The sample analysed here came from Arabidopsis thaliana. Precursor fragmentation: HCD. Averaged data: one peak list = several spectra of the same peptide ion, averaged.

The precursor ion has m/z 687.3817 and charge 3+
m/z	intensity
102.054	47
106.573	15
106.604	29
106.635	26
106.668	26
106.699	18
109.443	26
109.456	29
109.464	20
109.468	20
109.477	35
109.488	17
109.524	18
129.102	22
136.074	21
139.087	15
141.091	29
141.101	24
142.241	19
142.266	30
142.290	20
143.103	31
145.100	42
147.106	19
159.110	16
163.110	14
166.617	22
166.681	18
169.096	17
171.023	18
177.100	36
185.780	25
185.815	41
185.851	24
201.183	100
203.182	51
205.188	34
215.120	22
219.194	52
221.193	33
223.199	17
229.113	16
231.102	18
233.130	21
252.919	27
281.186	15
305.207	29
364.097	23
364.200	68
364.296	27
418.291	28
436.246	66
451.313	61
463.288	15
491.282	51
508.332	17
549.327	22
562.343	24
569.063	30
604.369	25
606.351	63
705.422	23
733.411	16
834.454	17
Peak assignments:
y1 +K(+304.21) 451.31
y2 +G 508.33
b1 +(+304.21)-M 436.25
b2 +I 549.33
b3 +G 606.35
b4 +V 705.42
b5 +E 834.45
immonium E 102.05
whole tag 305.21
Ranked matches:
1) (+304.21)-MIGVEAAGFGLDSGK(+304.21): probable, 90%
Elemental formula: C77[13C]14H150N22[15N]2O27S | Bond coverage: 7 of 14 | Stretches of unproven order: A6-S13